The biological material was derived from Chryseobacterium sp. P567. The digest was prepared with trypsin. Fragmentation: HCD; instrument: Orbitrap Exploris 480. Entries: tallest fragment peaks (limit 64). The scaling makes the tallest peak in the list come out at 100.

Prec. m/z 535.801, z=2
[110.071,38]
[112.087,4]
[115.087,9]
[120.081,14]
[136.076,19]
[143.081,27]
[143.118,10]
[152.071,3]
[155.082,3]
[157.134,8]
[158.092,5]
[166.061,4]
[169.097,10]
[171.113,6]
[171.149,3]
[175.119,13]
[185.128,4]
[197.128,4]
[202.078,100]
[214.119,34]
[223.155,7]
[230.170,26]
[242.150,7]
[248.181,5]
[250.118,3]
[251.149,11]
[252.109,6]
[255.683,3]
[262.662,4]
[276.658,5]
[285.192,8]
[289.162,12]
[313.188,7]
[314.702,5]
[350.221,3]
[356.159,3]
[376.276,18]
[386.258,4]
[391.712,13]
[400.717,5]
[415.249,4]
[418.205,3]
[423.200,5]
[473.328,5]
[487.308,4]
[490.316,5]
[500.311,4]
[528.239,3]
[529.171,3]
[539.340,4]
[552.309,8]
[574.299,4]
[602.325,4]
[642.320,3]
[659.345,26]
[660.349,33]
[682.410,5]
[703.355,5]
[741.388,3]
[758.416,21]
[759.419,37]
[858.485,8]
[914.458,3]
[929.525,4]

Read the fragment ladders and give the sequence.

The precursor is at m/z 535.801, its charge is 2+, and its neutral mass is 1069.587 Da.

y ions in order from the C-terminus, measured from water plus a proton (19.018):
y1 175.119: +156.101 = R
y2 289.162: +114.043 = N
y3 418.205: +129.043 = E
y5 602.325: +184.120 = a gap (could be A + L/I, in either order)
y6 659.345: +57.020 = G
y7 758.416: +99.071 = V
From: last y ion; to: whole peptide (MH+); difference: 312.18 = an open gap

b series, reading in from the N-terminus, initial value a proton (1.007):
b2 143.081: +142.074 = tentatively A + A
b3 214.119: +71.038 = A
b4 313.188: +99.069 = V

Combined: <gap 142.074>AVVG<gap 184.120>ENR. These steps give only the mass of each gap.

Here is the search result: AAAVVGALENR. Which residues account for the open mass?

- AA: calculated 142.074, observed 142.074
- AL: calculated 184.121, observed 184.120
The peptide's calculated mass is 1069.588 Da.

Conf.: 0.99
Fragment matches:
214.119,b3
143.081,b2
659.345,y6
758.416,y7
175.119,y1
289.162,y2
115.087,a2
285.192,a4
313.188,b4
242.150,int. AAV
158.092,y1-NH3
602.325,y5
112.087,Imm-R-NH3
741.388,y7-NH3
642.320,y6-NH3
418.205,y3